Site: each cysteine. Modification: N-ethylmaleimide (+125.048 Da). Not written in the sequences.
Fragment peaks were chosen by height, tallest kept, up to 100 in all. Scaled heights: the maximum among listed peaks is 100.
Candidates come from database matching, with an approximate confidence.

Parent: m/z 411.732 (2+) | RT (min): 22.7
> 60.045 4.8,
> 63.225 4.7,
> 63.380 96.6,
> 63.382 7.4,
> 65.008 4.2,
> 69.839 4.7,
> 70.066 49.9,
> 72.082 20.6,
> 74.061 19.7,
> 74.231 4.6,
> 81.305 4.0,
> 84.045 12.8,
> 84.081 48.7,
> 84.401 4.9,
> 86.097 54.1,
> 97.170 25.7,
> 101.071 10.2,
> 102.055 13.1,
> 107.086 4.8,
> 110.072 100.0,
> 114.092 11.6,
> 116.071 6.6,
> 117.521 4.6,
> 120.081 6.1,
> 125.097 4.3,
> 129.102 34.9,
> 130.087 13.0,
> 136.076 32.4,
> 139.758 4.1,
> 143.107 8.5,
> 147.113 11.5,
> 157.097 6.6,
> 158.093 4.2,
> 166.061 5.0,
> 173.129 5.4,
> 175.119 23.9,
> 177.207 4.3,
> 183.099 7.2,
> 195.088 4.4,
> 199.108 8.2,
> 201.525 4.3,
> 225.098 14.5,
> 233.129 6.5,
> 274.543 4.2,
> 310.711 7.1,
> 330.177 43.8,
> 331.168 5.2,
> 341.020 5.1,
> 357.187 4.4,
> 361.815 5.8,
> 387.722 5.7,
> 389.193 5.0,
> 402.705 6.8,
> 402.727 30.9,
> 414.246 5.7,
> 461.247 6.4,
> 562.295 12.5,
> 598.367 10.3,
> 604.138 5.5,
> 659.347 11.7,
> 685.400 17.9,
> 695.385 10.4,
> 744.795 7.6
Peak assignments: {"175.12": "y(1) +R", "414.25": "y(4) +PAA", "598.37": "y(6) +AI", "685.40": "y(7) +S", "225.10": "b(2) +HS", "158.09": "y(1)-17", "402.73": "prec-18^2+", "60.05": "imm(S)", "70.07": "imm(P)", "86.10": "imm(L/I)", "110.07": "imm(H)"}
Best candidate: HSAIPAAR (fairly confident)
Matched intensity: 34% | Bonds covered: 4 of 7

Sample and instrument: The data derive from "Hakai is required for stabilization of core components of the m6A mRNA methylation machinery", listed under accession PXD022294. The sample was taken from Drosophila melanogaster. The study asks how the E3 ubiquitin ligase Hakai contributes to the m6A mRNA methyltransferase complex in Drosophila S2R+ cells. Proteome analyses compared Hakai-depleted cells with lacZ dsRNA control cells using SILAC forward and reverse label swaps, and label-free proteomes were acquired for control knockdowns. Sample conditions: strain: S2R+; material: cells; genotype: control knockdown (lacZ dsRNA). Peptides were generated by digestion with trypsin. Mass spectrometer: Q Exactive Plus. Fragmentation method: HCD.